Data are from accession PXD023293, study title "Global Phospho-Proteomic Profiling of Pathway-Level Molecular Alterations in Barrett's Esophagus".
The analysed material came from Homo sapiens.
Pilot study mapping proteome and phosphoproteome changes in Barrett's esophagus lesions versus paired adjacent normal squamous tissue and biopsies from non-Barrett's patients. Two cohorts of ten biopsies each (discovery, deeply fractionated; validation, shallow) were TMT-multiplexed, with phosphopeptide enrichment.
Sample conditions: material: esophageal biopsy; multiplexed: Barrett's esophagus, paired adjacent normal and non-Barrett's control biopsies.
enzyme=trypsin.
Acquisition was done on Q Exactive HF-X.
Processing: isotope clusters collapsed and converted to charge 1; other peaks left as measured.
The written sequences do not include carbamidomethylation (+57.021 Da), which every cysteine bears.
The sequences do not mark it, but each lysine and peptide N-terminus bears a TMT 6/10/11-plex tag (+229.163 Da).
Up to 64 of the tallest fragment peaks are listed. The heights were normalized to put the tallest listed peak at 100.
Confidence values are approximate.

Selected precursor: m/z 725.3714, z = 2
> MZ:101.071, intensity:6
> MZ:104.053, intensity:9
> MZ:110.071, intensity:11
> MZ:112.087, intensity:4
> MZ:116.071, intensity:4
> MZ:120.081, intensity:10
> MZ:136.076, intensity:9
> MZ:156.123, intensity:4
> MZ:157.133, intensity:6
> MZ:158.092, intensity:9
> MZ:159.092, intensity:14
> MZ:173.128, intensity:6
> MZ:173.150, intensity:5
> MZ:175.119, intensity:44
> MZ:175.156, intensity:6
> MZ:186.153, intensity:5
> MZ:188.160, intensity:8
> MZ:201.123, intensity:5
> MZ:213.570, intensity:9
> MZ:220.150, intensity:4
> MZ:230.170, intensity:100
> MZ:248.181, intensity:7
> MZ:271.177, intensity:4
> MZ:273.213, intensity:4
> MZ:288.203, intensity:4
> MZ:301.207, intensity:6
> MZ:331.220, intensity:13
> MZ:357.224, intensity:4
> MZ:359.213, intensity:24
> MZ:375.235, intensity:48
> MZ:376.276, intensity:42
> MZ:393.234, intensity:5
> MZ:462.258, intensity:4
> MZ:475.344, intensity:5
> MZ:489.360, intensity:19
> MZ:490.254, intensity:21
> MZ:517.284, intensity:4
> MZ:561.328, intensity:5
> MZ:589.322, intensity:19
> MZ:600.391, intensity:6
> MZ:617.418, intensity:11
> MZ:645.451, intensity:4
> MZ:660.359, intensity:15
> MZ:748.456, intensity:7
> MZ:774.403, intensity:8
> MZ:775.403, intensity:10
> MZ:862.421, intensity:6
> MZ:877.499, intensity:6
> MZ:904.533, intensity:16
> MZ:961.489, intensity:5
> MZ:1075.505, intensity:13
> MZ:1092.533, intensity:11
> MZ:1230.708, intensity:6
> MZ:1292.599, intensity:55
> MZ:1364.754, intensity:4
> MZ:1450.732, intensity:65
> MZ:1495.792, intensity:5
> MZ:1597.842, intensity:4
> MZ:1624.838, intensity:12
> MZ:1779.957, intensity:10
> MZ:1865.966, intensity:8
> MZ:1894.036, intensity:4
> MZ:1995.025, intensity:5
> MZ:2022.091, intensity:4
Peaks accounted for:
m/z 104.053: imm. M
m/z 112.087: imm. R-NH3
m/z 158.092: y_1-NH3+
m/z 159.092: imm. W
m/z 175.119: y_1+
m/z 230.170: intact tag
m/z 271.177: y_2-NH3+
m/z 288.203: y_2+
m/z 331.220: a_1+
m/z 357.224: y_3-H2O+
m/z 359.213: b_1+
m/z 375.235: y_3+
m/z 462.258: a_2+
m/z 490.254: b_2+
m/z 561.328: a_3+
m/z 589.322: b_3+
m/z 660.359: b_4+
m/z 774.403: b_5+
m/z 1075.505: b_7+
Proposed peptide: EMVANWDSLR
Assignment confidence: confident, 99%
Other candidates: none
Modified residues: only the fixed ones | Calculated monoisotopic mass: 1448.7285 Da | Precursor error: -0.2 ppm | Share of listed intensity explained: 44% | Backbone bonds with an ion: 8 of 9 | Species: Homo sapiens